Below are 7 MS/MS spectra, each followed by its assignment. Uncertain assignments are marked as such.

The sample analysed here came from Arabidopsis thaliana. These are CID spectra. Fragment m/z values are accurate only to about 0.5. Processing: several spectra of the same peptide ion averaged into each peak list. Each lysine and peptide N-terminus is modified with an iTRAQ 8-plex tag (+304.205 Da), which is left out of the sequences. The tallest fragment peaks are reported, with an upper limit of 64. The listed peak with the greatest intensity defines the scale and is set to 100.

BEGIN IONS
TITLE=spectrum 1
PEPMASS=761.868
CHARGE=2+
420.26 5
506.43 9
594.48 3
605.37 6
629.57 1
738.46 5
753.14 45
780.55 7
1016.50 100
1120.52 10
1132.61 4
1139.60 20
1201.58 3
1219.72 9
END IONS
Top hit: SN(+0.98)SGEGGEDPIR
ID confidence: 0.90
Mods: deamidation on N2
Molecular formula: C54[13C]7H99N18[15N]O26
Annotated peaks:
629.57 → y5
1016.50 → y10
594.48 → b3
780.55 → b5
1120.52 → b9-H2O
753.14 → precursor-H2O²⁺

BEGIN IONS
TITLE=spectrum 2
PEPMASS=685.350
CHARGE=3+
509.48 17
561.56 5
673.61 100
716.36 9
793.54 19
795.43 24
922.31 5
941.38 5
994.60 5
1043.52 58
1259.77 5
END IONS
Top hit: EAFMLFDTDGDGK
ID confidence: 0.60
Annotated peaks:
795.43 → y5
1043.52 → b6
1259.77 → b8
716.36 → b10²⁺
994.60 → y7-NH3
793.54 → b12-H2O²⁺

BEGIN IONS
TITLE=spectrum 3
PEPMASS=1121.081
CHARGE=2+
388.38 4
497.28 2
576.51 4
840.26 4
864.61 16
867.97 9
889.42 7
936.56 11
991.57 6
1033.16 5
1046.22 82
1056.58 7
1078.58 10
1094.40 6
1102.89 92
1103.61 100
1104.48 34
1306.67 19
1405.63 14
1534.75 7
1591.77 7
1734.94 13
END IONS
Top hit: FVVDVAGSNLVEEAATTTN
ID confidence: 0.90
Mods: only the fixed ones
Molecular formula: C90[13C]7H157N24[15N]O35
Annotated peaks:
1591.77 → y16
864.61 → b5
1405.63 → b11
1534.75 → b12
1734.94 → b14
1306.67 → y13 or b10

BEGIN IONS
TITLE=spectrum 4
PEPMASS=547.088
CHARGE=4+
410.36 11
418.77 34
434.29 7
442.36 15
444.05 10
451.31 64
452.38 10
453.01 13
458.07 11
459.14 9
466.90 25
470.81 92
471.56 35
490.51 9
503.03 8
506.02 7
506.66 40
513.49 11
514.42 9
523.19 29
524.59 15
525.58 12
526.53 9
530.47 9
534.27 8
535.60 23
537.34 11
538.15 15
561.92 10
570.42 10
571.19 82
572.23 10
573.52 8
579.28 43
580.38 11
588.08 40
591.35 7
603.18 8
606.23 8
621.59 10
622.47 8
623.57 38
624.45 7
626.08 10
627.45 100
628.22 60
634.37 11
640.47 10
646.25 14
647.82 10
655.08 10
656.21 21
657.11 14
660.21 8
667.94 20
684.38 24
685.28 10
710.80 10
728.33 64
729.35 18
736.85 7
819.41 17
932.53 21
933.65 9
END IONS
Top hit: ELTNGILEAGKK
ID confidence: 0.99
Mods: only the fixed ones
Molecular formula: C76[13C]21H169N24[15N]3O28
Annotated peaks:
451.31 → y1
470.81 → y3²⁺
627.45 → y6²⁺
418.77 → y6³⁺
819.41 → b5
932.53 → b6
466.90 → b6²⁺
588.08 → b8²⁺
623.57 → b9²⁺
452.38 → y1 isotope
933.65 → b6 isotope

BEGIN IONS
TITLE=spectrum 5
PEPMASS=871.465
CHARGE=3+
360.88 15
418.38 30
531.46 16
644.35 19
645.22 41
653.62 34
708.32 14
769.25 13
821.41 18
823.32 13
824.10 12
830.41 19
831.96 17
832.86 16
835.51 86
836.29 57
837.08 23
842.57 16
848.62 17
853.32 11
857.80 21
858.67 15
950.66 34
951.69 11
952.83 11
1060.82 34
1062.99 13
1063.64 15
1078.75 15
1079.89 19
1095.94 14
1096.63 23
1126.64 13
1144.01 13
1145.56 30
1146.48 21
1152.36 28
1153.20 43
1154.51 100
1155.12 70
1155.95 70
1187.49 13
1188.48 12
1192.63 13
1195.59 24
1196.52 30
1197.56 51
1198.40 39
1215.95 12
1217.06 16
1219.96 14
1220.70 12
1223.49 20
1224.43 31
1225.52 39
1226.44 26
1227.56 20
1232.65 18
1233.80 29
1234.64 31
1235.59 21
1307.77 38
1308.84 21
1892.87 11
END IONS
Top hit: GMSQLELEDQVQDDLKR
ID confidence: 0.99
Mods: only the fixed ones
Molecular formula: C96[13C]14H186N30[15N]2O38S
Annotated peaks:
360.88 → y3²⁺
835.51 → y4
418.38 → y4²⁺
950.66 → y5
1078.75 → y6
653.62 → y8²⁺
1060.82 → y15²⁺
708.32 → b4
821.41 → b5
1063.64 → b7
1192.63 → b8
1307.77 → b9
1892.87 → b14
1219.96 → b16²⁺
831.96 → y11²⁺ or b12²⁺
951.69 → y5 isotope
1308.84 → b9 isotope

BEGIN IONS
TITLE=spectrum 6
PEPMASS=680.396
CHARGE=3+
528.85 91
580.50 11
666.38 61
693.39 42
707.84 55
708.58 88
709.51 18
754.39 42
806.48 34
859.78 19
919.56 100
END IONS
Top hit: ATTDLLHAGFTGVK
ID confidence: 0.90
Mods: only the fixed ones
Molecular formula: C78[13C]14H151N23[15N]2O26
Annotated peaks:
708.58 → y4
693.39 → b4
806.48 → b5
919.56 → b6
528.85 → b7²⁺
666.38 → b10²⁺
709.51 → y4 isotope

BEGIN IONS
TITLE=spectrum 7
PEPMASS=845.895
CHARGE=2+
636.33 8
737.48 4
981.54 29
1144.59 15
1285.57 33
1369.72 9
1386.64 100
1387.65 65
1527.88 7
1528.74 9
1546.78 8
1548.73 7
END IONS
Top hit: TETESEYGSGGGGR
ID confidence: 0.90
Mods: only the fixed ones
Molecular formula: C61[13C]7H107N20[15N]O29
Annotated peaks:
1285.57 → y13
636.33 → b3
981.54 → b6
1144.59 → b7
737.48 → a4